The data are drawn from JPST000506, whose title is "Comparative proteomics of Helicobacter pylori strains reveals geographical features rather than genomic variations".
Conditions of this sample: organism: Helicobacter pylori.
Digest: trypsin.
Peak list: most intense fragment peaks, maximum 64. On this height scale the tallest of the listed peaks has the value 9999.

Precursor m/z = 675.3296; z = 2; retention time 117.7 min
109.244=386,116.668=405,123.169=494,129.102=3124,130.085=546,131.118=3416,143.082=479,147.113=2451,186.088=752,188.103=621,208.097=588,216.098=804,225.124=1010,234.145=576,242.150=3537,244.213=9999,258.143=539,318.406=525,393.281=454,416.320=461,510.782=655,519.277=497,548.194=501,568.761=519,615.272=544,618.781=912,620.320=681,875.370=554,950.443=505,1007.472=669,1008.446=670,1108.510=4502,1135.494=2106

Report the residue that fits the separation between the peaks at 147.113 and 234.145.
A residue mass of 87.032, that of serine (S), matches the observed gap of 87.032.

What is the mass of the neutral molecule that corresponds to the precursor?
1348.645 Da, i.e. (m/z − 1.00728) × 2.

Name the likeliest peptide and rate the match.
LQTGDNTTGLDSK
Confidence: 0.99

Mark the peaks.
  129.102 y1-H2O
  130.085 y1-NH3
  147.113 y1
  225.124 b2-NH3
  234.145 y2
  242.150 b2
  519.277 y5
  620.320 y6
  950.443 y9
  1007.472 y10
  1108.510 y11

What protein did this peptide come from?
Uncharacterized protein (B0X41_06325, A0A2A6X351, Helicobacter pylori), residues 110 to 122; number of other genes with the same peptide: 30.

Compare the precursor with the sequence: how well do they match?
theoretical_mz=675.3308; error=-1.8 ppm.

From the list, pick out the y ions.
y1, y2, y5, y6, y9, y10 and y11.